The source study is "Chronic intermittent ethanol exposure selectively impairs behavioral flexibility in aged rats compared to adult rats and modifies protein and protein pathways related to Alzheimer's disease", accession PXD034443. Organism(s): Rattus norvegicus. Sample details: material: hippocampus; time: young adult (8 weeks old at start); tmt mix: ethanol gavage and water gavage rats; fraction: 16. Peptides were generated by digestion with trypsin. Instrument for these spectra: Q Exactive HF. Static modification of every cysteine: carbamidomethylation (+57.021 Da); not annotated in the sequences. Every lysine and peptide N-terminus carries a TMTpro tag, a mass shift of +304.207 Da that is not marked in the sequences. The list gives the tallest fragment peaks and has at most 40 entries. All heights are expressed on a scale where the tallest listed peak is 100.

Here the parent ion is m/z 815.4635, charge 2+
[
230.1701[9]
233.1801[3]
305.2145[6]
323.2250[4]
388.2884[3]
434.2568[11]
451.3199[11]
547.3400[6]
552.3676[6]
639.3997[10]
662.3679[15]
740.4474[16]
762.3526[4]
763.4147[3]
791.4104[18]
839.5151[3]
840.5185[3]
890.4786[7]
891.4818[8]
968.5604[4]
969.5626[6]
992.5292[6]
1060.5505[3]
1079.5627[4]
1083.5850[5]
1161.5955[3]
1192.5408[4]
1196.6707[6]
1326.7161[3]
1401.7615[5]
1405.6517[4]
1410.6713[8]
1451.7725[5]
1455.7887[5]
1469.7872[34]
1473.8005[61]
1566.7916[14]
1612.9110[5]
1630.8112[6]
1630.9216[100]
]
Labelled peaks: {"305.2145": "tag ion", "434.2568": "b1", "451.3199": "y1", "547.3400": "b2", "552.3676": "y2", "639.3997": "y3", "662.3679": "b3", "740.4474": "y4", "763.4147": "a4", "791.4104": "b4", "839.5151": "y5", "890.4786": "b5", "968.5604": "y6", "1060.5505": "b7-H2O", "1083.5850": "y7", "1161.5955": "b8-H2O", "1196.6707": "y8"}
Candidate sequences:
- ELDEVTSTK 99%
Formula: C58[13C]14H122N12[15N]4O25 | Calculated mass: 1628.9118 Da | Mass error: +0.4 ppm | Intensity explained: 30% | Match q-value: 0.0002 | Observed mass: 1628.912 Da